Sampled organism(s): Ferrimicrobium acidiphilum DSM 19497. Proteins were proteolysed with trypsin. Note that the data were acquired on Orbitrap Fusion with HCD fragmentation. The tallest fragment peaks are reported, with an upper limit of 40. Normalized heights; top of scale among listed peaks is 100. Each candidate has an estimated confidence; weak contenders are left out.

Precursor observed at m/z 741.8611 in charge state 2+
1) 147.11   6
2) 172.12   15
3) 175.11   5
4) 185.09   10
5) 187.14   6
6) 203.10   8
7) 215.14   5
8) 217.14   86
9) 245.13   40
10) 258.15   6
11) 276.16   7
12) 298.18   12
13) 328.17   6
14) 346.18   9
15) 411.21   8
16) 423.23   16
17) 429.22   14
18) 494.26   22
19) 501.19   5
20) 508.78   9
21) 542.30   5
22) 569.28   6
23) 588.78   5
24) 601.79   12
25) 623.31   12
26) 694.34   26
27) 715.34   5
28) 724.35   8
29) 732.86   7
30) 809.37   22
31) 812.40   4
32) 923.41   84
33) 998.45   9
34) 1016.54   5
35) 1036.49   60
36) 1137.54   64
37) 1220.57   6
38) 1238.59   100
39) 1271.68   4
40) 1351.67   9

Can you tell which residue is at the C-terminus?
The residue is lysine (K).

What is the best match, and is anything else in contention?
MLTTLNDAEAFEK
Certainty: high
Also possible: nothing close

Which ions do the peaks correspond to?
| m/z | ion |
|---|---|
| 1238.59 | y11 |
| 217.14 | a2 |
| 923.41 | y8 |
| 1137.54 | y10 |
| 1036.49 | y9 |
| 245.13 | b2 |
| 694.34 | y6 |
| 809.37 | y7 |
| 494.26 | y4 |
| 423.23 | y3 |
| 429.22 | b4-H2O |
| 623.31 | y5 |
| 185.09 | TT-H2O internal |
| 346.18 | b3 |
| 1351.67 | y12 |
| 203.10 | TT internal |
| 732.86 | prec-H2O^2 |
| 276.16 | y2 |
| 147.11 | y1 |
| 258.15 | y2-H2O |
| 328.17 | b3-H2O |
| 187.14 | LT-CO internal |
| 569.28 | y10^2 |
| 175.11 | TT-CO internal |
| 215.14 | LT internal |
| 542.30 | b5-H2O |

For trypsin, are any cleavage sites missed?
No, none.

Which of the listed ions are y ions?
y1, y2, y3, y4, y5, y6, y7, y8, y9, y10, y11 and y12.

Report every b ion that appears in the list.
b2 and b3.